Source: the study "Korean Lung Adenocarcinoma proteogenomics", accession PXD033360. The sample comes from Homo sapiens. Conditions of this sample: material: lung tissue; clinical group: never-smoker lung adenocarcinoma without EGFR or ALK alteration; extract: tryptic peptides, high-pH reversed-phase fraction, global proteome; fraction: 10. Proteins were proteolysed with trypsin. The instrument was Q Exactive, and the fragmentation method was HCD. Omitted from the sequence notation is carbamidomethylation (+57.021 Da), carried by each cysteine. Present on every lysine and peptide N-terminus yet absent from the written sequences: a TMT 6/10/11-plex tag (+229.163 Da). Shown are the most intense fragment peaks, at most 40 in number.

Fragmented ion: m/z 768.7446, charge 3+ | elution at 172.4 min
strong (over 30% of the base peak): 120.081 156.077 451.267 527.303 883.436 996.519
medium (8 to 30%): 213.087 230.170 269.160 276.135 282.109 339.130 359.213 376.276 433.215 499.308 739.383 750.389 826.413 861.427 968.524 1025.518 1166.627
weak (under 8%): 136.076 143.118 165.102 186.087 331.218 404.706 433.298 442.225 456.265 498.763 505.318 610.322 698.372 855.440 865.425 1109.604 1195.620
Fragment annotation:
y1: 156.077
y2: 269.160
y4: 451.267
y7: 750.389
y9: 1025.518
y11: 1195.620
b1: 359.213
b2: 456.265
b3: 527.303
b5: 739.383
b6: 826.413
b7: 883.436
b8: 996.519
b9: 1109.604
b10: 1166.627
y8-NH3: 861.427
b7-H2O: 865.425
a1: 331.218
a3: 499.308
a7: 855.440
a8: 968.524
int QG: 186.087
int PD: 213.087
int FQ: 276.135
Imm-F: 120.081
intact tag: 230.170
Sequences that fit:
  EPAPDSGLLGLFQGQNS(-18.01)LLH - fairly high
Chemical formula: C101[13C]4H163N26[15N]O31 | Theoretical neutral mass: 2303.2113 Da | Precursor error: +0.3 ppm | Cleavages seen: 14 of 19 | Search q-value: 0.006 | Precursor neutral mass: 2303.212 Da | Order not shown by the fragments: P4-D5, F12-Q13, G14-N16, S17-L18